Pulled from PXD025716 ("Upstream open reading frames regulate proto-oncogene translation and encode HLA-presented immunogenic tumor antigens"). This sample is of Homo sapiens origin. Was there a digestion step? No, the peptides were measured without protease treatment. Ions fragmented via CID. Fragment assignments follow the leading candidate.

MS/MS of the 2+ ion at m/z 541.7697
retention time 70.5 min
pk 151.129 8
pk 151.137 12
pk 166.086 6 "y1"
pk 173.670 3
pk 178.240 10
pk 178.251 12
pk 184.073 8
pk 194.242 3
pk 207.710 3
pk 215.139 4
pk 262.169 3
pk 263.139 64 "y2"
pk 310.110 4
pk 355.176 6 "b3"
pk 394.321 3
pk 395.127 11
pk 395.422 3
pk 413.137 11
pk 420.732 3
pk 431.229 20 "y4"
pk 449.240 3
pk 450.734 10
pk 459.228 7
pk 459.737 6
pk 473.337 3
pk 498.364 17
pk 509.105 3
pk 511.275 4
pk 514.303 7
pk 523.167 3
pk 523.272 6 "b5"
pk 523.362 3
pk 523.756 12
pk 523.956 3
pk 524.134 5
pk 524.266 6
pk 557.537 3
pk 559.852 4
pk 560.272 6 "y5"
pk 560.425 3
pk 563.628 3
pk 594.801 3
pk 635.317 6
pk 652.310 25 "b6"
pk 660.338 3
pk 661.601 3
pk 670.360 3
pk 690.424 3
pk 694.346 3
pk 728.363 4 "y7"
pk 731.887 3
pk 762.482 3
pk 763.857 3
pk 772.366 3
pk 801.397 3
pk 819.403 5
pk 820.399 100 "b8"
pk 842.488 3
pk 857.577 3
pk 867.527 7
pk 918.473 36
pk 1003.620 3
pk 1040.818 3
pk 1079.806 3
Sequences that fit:
1) APWPAEPAPF - secure, 99%
Mods: none
Calculated monoisotopic mass: 1081.5233 Da
Bonds covered: 5 of 9
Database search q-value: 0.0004
Protein's organism: Homo sapiens
Order taken from the database: A1-W3, P4-A5, P7-A8